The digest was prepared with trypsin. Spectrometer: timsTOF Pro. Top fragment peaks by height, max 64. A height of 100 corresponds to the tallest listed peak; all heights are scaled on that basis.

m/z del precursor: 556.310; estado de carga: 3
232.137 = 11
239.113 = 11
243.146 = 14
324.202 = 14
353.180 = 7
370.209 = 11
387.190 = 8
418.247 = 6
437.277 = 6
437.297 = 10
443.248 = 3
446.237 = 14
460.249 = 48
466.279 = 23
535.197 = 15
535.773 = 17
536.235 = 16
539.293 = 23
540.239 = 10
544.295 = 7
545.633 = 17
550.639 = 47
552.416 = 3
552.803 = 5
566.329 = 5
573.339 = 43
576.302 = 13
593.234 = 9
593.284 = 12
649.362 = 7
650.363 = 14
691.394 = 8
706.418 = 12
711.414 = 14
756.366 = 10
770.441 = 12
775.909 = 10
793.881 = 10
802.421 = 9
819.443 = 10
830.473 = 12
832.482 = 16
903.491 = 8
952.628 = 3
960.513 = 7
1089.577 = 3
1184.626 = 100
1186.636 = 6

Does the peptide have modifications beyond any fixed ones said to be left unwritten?
No, none.

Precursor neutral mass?
First m/z − 1.00728, then × 3: 1665.908 Da.

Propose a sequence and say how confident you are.
#1 QQLIPQEEKLEVGR - very strong, 99%

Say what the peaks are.
232.137 = y2, 460.249 = y4, 573.339 = y5, 830.473 = y7, 544.295 = y9++, 1184.626 = y10, 649.362 = y11++, 370.209 = b3, 535.773 = y9-NH3++, 239.113 = b2-H2O, 353.180 = b3-NH3, 819.443 = b7-H2O, 550.639 = prec-NH3+++, 387.190 = int. EEK

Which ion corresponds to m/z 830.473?
The signal at m/z 830.473 corresponds to y7, namely the last 7 residues (EKLEVGR), charge 1+.

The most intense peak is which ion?
That's y10 at m/z 1184.626, in other words the last 10 residues (PQEEKLEVGR), charge 1+.

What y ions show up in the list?
y2, y4, y5, y7, y9, y10 and y11.